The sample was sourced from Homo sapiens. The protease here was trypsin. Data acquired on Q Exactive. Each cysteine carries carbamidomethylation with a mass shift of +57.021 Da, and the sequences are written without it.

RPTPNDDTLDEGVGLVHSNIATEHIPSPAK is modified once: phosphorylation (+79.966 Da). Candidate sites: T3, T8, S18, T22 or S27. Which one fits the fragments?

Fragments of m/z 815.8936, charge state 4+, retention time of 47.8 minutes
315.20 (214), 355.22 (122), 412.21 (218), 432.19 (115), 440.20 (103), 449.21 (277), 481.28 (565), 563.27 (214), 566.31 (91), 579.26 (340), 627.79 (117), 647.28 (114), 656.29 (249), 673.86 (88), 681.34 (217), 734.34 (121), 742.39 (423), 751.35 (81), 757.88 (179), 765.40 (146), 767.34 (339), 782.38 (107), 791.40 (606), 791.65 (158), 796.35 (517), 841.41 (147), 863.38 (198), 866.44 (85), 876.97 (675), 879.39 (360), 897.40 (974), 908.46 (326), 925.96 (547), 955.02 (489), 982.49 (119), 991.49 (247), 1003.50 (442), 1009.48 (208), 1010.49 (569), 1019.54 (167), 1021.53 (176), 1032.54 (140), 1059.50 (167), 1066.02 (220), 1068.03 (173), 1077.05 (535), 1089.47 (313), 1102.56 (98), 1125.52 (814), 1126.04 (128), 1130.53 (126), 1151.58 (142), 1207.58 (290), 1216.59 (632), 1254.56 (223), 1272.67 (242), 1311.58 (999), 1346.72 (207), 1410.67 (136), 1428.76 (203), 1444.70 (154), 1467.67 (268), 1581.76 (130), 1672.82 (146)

y5 at 579.26 and b23 2+ at 1216.59 will fit S27 but will not fit T22. On the basis of y5 at 579.26, b20 2+ at 1066.02 and b23 2+ at 1216.59, the site that fits is S27, not S18. When tested against b8 at 897.40, b10 at 1125.52 and b12 at 1311.58, the placement at S27 holds and the placement at T8 does not. S27 carries the modification: RPTPNDDTLDEGVGLVHSNIATEHIPS[+79.9663]PAK.

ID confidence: confident
Peak labels: b12 (1311.58); b8 (897.40); b10 (1125.52); y17-H3PO4 2+ (876.97); b23 2+ (1216.59); parent-H3PO4 4+ (791.40); b9 (1010.49); y5-H3PO4 (481.28); y17 2+ (925.96); y21-H3PO4 2+ (1077.05); b7 (796.35); y19-H3PO4 2+ (955.02); y14-H3PO4 2+ (742.39); b8-H2O (879.39); y5 (579.26); b23-H2O 2+ (1207.58); b8 2+ (449.21); b14 (1467.67); b12 2+ (656.29); b11 (1254.56); b20 2+ (1066.02); b6 (681.34); y3 (315.20); b10 2+ (563.27); b19 2+ (1009.48); y13-H3PO4 (1346.72); y20-H3PO4 2+ (1019.54); y9 (1059.50); parent-H3PO4 4+ 13C (791.65); y13 (1444.70); y10-H3PO4 (1032.54); b13 (1410.67); y14 (1581.76); y21 2+ (1126.04); y10 (1130.53); b3 (355.22); b14 2+ (734.34); b11 2+ (627.79); b12-H2O 2+ (647.28); b15-NH3 2+ (782.38); b8-H2O 2+ (440.20); b5 (566.31); y13-H3PO4 2+ (673.86)